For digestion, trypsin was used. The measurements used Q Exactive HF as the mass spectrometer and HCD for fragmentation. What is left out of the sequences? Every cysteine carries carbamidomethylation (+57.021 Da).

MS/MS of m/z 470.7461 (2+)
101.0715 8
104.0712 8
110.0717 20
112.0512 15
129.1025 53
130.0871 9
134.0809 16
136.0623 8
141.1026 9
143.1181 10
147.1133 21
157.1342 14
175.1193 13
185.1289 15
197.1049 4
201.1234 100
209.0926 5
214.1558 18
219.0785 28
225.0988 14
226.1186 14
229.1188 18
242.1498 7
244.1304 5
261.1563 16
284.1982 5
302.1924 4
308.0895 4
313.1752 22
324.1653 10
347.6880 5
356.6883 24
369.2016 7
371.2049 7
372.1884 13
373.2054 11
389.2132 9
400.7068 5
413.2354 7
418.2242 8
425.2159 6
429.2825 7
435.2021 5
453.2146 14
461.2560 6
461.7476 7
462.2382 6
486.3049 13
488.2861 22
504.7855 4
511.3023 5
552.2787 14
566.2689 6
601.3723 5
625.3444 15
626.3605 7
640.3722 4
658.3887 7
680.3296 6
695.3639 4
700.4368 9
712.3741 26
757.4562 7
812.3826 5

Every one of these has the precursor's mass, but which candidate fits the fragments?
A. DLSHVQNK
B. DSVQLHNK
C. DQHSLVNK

Answer A: DLSHVQNK.

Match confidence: near certain, 99%
Annotation: 147.1133 [y1], 261.1563 [y2], 389.2132 [y3], 488.2861 [y4], 625.3444 [y5], 313.1752 [y5++], 712.3741 [y6], 356.6883 [y6++], 413.2354 [y7++], 229.1188 [b2], 453.2146 [b4], 552.2787 [b5], 680.3296 [b6], 129.1025 [y1-H2O], 130.0871 [y1-NH3], 244.1304 [y2-NH3], 371.2049 [y3-H2O], 372.1884 [y3-NH3], 347.6880 [y6-H2O++], 435.2021 [b4-H2O], 201.1234 [a2], 425.2159 [a4], 461.7476 [p-H2O++], 462.2382 [p-NH3++], 197.1049 [internal SH-CO], 225.0988 [internal SH], 324.1653 [internal SHV], 101.0715 [imm Q], 110.0717 [imm H]